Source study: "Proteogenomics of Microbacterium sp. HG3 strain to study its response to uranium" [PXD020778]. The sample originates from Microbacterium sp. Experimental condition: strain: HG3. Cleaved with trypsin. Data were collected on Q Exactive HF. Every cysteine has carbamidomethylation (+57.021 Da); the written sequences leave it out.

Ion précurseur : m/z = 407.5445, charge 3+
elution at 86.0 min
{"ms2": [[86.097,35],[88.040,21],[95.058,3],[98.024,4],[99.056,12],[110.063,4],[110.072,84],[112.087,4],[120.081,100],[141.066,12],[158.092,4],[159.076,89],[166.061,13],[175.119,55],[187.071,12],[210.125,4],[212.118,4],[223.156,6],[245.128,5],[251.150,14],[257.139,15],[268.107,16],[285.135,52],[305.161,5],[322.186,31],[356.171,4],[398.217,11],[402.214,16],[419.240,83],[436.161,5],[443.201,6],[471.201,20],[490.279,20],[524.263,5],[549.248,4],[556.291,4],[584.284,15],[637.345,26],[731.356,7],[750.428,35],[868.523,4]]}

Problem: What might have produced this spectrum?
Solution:
* DAFHLFAPFR	0.99

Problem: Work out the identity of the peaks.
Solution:
* 86.10 = Imm-L/I
* 88.04 = a1+
* 110.07 = Imm-H
* 112.09 = Imm-R-NH3
* 120.08 = Imm-F
* 158.09 = y1-NH3+
* 159.08 = a2+
* 175.12 = y1+
* 187.07 = b2+
* 210.13 = y3++
* 223.16 = int. HL-CO
* 245.13 = int. PF
* 251.15 = int. HL
* 257.14 = int. FH-CO
* 285.14 = int. FH
* 305.16 = y2-NH3+
* 322.19 = y2+
* 356.17 = int. AFH
* 398.22 = int. FHL
* 402.21 = y3-NH3+
* 419.24 = y3+
* 443.20 = a4+
* 471.20 = b4+
* 490.28 = y4+
* 556.29 = a5+
* 584.28 = b5+
* 637.35 = y5+
* 731.36 = b6+
* 750.43 = y6+